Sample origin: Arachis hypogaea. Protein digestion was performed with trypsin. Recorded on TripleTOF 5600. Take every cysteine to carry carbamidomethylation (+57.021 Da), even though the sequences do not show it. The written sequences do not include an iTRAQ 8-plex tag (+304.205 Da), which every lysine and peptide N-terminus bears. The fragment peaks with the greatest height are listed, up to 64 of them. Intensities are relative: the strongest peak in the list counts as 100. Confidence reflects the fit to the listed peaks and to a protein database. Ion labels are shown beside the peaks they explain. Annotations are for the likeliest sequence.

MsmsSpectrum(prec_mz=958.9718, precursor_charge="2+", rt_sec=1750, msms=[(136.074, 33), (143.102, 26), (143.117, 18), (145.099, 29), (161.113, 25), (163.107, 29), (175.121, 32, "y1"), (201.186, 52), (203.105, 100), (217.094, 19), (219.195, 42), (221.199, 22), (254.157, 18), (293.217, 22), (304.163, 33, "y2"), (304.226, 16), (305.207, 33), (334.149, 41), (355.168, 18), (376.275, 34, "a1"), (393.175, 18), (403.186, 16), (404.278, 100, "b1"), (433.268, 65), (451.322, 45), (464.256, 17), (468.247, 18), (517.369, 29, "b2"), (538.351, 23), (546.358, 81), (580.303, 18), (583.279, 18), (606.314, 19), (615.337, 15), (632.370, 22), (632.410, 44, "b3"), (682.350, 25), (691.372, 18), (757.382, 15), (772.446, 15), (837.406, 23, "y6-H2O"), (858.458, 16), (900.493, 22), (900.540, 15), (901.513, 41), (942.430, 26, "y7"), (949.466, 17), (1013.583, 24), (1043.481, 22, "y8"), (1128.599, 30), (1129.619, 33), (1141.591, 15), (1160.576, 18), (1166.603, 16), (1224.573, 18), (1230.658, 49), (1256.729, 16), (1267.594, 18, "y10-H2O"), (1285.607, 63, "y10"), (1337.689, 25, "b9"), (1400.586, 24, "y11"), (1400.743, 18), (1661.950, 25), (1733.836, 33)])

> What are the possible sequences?
VLDNQTSQFFEER - confident

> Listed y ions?
y1, y2, y7, y8, y10 and y11.

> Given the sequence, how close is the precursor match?
Referenced to the computed m/z of 958.9864, the error is -15.2 ppm.

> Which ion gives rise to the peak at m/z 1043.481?
The peak at m/z 1043.481 belongs to y8, i.e. the last 8 residues (TSQFFEER), charge 1+.

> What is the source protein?
Transglutaminase-like domain-containing protein (Ahy_A06g027504, A0A445CNW0), residues 662 to 674.